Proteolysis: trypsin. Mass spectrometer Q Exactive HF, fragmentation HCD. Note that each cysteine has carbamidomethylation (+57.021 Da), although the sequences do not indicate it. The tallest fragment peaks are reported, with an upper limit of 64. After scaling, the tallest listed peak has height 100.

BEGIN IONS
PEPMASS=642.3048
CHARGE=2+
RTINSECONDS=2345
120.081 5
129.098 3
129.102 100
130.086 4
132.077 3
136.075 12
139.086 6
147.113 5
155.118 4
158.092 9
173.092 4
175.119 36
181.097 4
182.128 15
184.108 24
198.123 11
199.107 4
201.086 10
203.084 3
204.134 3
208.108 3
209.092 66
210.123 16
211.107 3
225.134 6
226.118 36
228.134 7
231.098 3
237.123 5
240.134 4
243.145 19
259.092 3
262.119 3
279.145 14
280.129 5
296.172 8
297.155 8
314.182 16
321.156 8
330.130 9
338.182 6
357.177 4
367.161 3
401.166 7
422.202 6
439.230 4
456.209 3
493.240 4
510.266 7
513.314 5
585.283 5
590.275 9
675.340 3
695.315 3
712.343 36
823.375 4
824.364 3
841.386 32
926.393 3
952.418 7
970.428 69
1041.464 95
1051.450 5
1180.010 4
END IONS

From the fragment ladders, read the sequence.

Precursor m/z 642.3048, charge 2+, neutral mass 1282.595 Da.

y-ion ladder, read starting at the C-terminus, from H2O plus a proton (19.018):
y1 175.119: +156.101 = R
y2 338.182: +163.063 = Y
y3 439.230: +101.048 = T
y4 510.266: +71.036 = A
y6 712.343: +202.077 = a gap that fits A + M, or D + S, or T + T (order open)
y7 841.386: +129.043 = E
y8 970.428: +129.042 = E
y9 1041.464: +71.036 = A
Delta (MH+ - last y): 242.14 = a gap that fits E + L/I, or K + N (order open)

Beginning at a proton (1.007), read the b ions from the N-terminus:
b2 243.145: +242.138 = a gap that fits E + L/I, or K + N (order open)
b3 314.182: +71.037 = A

From these steps alone: <242.138>AEE<202.077>ATYR.

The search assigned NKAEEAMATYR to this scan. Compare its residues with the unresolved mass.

Gap 242.138 -> NK (242.138)
Gap 202.077 -> AM (202.078)
Whole peptide: calculated 1282.598 Da, measured 1282.595.

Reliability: 99%
Identified fragments: {"y9": 1041.464, "y8": 970.428, "b2-NH3": 226.118, "y1": 175.119, "y6": 712.343, "y7": 841.386, "b2": 243.145, "b3": 314.182, "imm Y": 136.075, "internal AE": 201.086, "internal AEE": 330.130, "y1-NH3": 158.092, "b3-H2O": 296.172, "b3-NH3": 297.155, "y5++": 321.156, "y8-H2O": 952.418, "y4": 510.266, "internal AEEA": 401.166, "b2-H2O": 225.134, "y3-NH3": 422.202, "y2": 338.182, "y10++": 585.283, "y3": 439.230, "y7-H2O": 823.375, "internal AT": 173.092, "y4-NH3": 493.240, "y6-NH3": 695.315, "y7-NH3": 824.364, "internal EE": 259.092, "internal EE-CO": 231.098, "internal AM": 203.084}